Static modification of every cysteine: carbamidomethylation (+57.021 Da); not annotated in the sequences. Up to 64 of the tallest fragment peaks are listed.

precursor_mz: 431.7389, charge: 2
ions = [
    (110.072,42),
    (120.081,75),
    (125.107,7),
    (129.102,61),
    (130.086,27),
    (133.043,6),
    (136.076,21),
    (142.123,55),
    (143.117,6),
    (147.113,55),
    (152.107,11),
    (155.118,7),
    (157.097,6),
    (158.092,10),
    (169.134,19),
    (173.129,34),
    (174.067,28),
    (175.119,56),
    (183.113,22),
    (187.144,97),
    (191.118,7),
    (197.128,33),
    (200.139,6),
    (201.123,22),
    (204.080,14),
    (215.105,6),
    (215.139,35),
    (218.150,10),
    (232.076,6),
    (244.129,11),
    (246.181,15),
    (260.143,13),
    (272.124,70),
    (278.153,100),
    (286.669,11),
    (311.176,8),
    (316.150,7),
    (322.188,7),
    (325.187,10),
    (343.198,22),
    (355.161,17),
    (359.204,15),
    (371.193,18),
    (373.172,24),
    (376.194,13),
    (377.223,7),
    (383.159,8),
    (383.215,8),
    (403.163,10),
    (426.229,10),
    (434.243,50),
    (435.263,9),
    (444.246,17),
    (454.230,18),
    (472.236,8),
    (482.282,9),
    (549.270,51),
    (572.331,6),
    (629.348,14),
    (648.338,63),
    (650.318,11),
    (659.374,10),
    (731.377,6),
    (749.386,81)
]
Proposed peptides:
* ITVDGVMK, secure, 99%
Mass error: +0.3 ppm
Bonds covered: 7 of 7
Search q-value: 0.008
Observed mass: 861.463 Da
Residues the ladder does not order: none
Assignments:
  129.102 y1-H2O
  130.086 y1-NH3
  147.113 y1
  187.144 a2
  197.128 b2-H2O
  215.139 b2
  260.143 y2-H2O
  272.124 VDG internal
  278.153 y2
  316.150 TVD internal
  371.193 VDGV internal
  373.172 TVDG internal
  377.223 y3
  403.163 DGVM internal
  434.243 y4
  549.270 y5
  648.338 y6
  731.377 y7-H2O
  749.386 y7

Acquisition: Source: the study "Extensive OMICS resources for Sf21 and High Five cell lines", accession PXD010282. The study covers Spodoptera frugiperda and Trichoplusia ni. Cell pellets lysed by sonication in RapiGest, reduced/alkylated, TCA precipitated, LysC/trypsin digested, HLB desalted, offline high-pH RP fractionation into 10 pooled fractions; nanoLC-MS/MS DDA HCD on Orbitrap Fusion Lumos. The sample: strain: Sf21; material: cells; extract: tryptic peptides, high pH reversed-phase prefractionated; method: MaxQuant Andromeda peak list, HCD FTMS. Digest: trypsin. The peak lists were processed by MaxQuant, which moves fragments of known charge to their 1+ m/z.